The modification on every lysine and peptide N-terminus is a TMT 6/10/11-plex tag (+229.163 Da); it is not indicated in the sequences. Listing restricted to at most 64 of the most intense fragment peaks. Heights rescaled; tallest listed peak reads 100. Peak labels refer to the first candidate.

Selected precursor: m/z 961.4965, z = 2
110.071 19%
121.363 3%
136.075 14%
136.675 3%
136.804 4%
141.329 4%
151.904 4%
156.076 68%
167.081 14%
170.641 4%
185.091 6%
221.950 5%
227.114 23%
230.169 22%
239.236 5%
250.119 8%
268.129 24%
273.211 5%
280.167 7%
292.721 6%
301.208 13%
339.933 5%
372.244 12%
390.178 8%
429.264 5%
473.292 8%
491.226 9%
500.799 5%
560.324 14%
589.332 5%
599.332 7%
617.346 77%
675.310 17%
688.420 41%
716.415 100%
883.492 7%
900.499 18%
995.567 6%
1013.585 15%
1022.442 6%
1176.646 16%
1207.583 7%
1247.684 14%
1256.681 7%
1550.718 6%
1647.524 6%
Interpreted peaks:
156.076 y(1)
227.114 y(2)
390.178 y(3)
491.226 y(4)
675.310 y(6)
301.208 b(1)
372.244 b(2)
473.292 b(3)
560.324 b(4)
617.346 b(5)
716.415 b(6)
900.499 b(8)
1013.585 b(9)
1176.646 b(10)
1247.684 b(11)
599.332 b(5)-H2O
995.567 b(9)-H2O
273.211 a(1)
688.420 a(6)
167.081 PS-H2O internal
185.091 PS internal
110.071 H immonium
136.075 Y immonium
230.169 intact tag
Best hit: AATSGVPSIYAPSTYAH
Match probability: 99%
Chemical formula: C84[13C]4H133N20[15N]O27
Calculated mass: 1920.9784 Da
Matched intensity: 80%
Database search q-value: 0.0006
Source protein: Lipolysis stimulated lipoprotein receptor (LSR, A0A8C0M5W4)
Residues: 315-331
Organism: Canis lupus
Observed mass: 1920.978 Da
Cleavage: one end was not made by the enzyme
Order taken from the database: P7-S8, P12-S13

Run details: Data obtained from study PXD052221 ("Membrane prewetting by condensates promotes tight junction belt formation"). organism=Canis lupus familiaris. The sample: strain: MDCK-II. Digestion enzyme: trypsin. Which instrument? Orbitrap Fusion Lumos.